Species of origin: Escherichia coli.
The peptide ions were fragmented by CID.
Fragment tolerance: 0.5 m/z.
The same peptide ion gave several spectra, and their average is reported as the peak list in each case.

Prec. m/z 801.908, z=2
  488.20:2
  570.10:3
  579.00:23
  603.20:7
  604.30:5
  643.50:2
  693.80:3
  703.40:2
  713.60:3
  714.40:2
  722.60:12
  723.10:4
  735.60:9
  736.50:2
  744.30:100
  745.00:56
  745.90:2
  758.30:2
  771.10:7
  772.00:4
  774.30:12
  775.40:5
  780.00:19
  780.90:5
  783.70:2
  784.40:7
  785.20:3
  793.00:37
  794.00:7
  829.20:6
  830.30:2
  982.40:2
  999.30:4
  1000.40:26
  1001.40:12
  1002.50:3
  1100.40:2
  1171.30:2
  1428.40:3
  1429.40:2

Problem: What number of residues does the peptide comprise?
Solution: The peptide is 15 residues long.

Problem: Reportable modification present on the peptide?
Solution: Nope.

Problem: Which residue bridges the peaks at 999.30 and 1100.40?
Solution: Observed difference: 101.10. Matching residue: threonine (T). Residue mass: 101.05.

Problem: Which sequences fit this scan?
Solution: DTTERPEAVTAGTVR - 99%

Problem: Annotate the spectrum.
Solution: 579.00 is y11++, 603.20 is b5, 693.80 is y13++, 744.30 is y14++, 774.30 is y8, 775.40 is y8 M+1, 793.00 is precursor-H2O++, 829.20 is b7, 830.30 is b7 M+1, 999.30 is b9, 1000.40 is y10, 1001.40 is y10 M+1, 1100.40 is b10

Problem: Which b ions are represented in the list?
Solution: b5, b7, b9 and b10.

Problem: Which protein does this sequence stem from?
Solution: UDP-N-acetylglucosamine 2-epimerase (wecB, P27828), residues 309 to 323.